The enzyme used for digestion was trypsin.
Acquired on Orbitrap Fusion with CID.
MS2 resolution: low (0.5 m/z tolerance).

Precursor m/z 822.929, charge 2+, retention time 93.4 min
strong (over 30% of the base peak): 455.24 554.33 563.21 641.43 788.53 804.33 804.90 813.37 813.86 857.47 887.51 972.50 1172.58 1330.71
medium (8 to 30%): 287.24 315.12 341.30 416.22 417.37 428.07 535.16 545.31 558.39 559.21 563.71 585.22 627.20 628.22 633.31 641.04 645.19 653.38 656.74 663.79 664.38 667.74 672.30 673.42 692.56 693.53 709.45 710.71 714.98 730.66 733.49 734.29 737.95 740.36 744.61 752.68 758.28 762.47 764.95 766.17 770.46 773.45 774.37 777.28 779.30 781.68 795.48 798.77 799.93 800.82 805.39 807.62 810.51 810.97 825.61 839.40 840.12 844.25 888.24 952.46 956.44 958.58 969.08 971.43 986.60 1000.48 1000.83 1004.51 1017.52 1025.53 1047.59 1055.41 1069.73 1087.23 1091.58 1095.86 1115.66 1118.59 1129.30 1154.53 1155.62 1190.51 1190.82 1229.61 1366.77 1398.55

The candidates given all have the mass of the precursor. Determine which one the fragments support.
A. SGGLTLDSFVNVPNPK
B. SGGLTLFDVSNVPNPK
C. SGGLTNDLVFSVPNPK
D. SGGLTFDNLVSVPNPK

C, which is SGGLTNDLVFSVPNPK.

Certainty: near certain
Ions assigned: y4 (455.24) | y5 (554.33) | y6 (641.43) | y7 (788.53) | y8 (887.51) | y9 (1000.48) | y10 (1115.66) | y10^2 (558.39) | y11 (1229.61) | y12 (1330.71) | b4 (315.12) | b5 (416.22) | b7 (645.19) | b8 (758.28) | b9 (857.47) | b10 (1004.51) | b11 (1091.58) | b7-H2O (627.20) | b7-NH3 (628.22) | b8-H2O (740.36) | b9-H2O (839.40) | b10-H2O (986.60) | b12-H2O (1172.58) | a4 (287.24) | y7-H2O or y15-H2O^2 (770.46) | prec-H2O^2 (813.86)